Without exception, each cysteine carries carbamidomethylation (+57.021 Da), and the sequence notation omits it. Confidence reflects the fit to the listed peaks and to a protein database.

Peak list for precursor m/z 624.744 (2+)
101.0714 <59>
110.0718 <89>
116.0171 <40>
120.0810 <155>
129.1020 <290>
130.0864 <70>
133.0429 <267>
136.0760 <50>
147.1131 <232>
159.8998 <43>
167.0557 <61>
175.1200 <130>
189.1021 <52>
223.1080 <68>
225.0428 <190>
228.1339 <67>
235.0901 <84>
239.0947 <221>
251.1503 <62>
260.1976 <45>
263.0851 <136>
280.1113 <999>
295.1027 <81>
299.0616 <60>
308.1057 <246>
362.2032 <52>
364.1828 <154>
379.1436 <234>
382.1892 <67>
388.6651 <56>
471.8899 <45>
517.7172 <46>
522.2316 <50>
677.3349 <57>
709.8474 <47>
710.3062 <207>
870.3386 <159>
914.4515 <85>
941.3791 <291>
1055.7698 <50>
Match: CFACSTCNTK
Chance of being right: 0.99
Runners-up: -
Mods: only the fixed ones
Chemical formula: C48H77N15O18S3
Matched intensity: 60%
Cleavages seen: 6 of 9
From protein: LIM and senescent cell antigen-like-containing domain protein 1 (LIMS1, P48059)
Protein's organism: Homo sapiens
Peak assignments: 120.0810 imm F | 129.1020 y1-H2O | 130.0864 y1-NH3 | 133.0429 a1 | 147.1131 y1 | 280.1113 a2 | 308.1057 b2 | 362.2032 y3 | 379.1436 b3 | 522.2316 y4 | 710.3062 y6 | 870.3386 y7 | 941.3791 y8

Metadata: Source organism: Homo sapiens. Recorded for this sample: material: omental adipose tissue; method: label-free, Q Exactive. Fragmentation was carried out by HCD.